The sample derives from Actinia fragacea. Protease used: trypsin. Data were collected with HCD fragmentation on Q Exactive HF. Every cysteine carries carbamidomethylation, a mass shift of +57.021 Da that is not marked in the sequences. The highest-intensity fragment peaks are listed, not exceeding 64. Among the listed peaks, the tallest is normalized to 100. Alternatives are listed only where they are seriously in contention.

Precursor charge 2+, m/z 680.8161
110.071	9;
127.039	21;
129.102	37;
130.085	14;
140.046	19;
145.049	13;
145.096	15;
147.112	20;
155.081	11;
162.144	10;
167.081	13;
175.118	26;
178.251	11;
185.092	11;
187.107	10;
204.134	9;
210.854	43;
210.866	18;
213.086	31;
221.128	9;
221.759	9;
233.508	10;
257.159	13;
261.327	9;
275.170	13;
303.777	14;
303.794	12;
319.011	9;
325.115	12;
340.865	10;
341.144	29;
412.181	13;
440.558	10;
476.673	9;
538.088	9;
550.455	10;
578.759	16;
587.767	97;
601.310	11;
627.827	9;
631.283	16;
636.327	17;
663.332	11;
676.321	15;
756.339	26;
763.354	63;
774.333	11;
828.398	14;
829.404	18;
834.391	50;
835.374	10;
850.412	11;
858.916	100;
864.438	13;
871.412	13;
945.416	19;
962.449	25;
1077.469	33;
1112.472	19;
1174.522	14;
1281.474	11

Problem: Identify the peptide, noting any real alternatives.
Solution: VSPDQASSNAEQK
Probability correct: 99%

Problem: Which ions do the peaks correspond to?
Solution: 587.767 y11++ | 763.354 y7+ | 834.391 y8+ | 129.102 y1-H2O+ | 1077.469 y10+ | 341.144 int(PDQ) | 962.449 y9+ | 147.112 y1+ | 945.416 y9-NH3+ | 631.283 y12++ | 578.759 y11-H2O++ | 676.321 y6+ | 130.085 y1-NH3+ | 1174.522 y11+ | 257.159 y2-H2O+ | 275.170 y2+ | 412.181 int(PDQA) | 187.107 b2+

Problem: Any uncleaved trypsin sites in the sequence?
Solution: Count: 0.

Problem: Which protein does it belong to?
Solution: Uncharacterized protein LOC116305921 (LOC116305921, A0A6P8J0W5, Actinia tenebrosa), residues 242 to 254.

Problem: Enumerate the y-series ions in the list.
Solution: y1, y2, y6, y7, y8, y9, y10, y11 and y12.

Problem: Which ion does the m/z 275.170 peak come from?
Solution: m/z 275.170 is labelled y2+, which refers to the last 2 residues (QK), charge 1+.